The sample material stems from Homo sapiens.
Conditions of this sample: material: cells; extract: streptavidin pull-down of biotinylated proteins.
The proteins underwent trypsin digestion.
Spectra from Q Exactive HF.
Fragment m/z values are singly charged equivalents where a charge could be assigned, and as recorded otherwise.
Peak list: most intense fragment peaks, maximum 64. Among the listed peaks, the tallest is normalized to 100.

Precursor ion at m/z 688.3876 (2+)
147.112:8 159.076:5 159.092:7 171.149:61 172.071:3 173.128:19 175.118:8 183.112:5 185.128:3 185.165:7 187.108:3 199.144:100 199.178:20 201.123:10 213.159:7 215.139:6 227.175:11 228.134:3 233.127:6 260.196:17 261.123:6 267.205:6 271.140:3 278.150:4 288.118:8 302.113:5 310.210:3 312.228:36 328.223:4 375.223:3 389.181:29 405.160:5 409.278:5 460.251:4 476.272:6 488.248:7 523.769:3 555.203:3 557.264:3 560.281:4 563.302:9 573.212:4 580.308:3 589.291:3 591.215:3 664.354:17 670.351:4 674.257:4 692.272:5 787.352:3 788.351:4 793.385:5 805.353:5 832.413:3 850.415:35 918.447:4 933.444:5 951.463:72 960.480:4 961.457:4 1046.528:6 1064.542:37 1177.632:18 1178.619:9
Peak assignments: [(147.112, "y1"), (159.076, "int. TG"), (171.149, "a2"), (185.165, "int. VL-CO"), (199.144, "b2"), (199.178, "int. LL-CO"), (213.159, "int. VL"), (215.139, "int. LT"), (227.175, "int. LL"), (260.196, "y2"), (288.118, "int. TGE"), (310.210, "int. LLT-H2O"), (312.228, "b3"), (328.223, "int. LLT"), (375.223, "y3"), (405.160, "int. TSTD"), (476.272, "y4"), (523.769, "y10-H2O++"), (563.302, "y5"), (580.308, "y11-H2O++"), (664.354, "y6"), (850.415, "y8"), (933.444, "y9-H2O"), (951.463, "y9"), (1046.528, "y10-H2O"), (1064.542, "y10"), (1177.632, "y11")]
Top candidate: VVLLTGETSTDLK [99%]
Formula: C60H106N14O22
Monoisotopic mass: 1374.7606 Da
Precursor error: +0.0 ppm
Intensity explained: 71%
Bond coverage: 10 of 12
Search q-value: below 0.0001
Organism: Homo sapiens
Order taken from the database: G6-E7